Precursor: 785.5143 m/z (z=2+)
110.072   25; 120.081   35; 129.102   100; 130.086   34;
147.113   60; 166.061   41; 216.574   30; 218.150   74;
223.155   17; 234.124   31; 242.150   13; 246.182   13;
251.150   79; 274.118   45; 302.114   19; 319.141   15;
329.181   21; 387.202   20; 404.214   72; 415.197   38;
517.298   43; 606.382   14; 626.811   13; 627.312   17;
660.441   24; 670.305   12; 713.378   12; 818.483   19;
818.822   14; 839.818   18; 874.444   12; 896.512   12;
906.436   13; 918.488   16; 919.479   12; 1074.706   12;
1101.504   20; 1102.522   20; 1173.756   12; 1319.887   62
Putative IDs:
1. IHPLVRLPLATIVK [90%]
Mods: none
Formula: C75H132N20O16
Theoretical neutral mass: 1569.0130 Da
Intensity explained: 37%
Bonds covered: 4 of 13
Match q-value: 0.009
Neutral mass: 1569.014 Da
Assigned peaks: imm. H 110.07 | y1-H2O 129.10 | y1-NH3 130.09 | y1 147.11 | a2 223.16 | y2 246.18 | b2 251.15 | b11++ 606.38 | y12++ 660.44 | y12 1319.89

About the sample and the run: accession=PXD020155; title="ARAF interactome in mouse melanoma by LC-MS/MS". organism=Mus musculus. For digestion, trypsin was used. How were the spectra acquired? On Q Exactive HF-X, using HCD.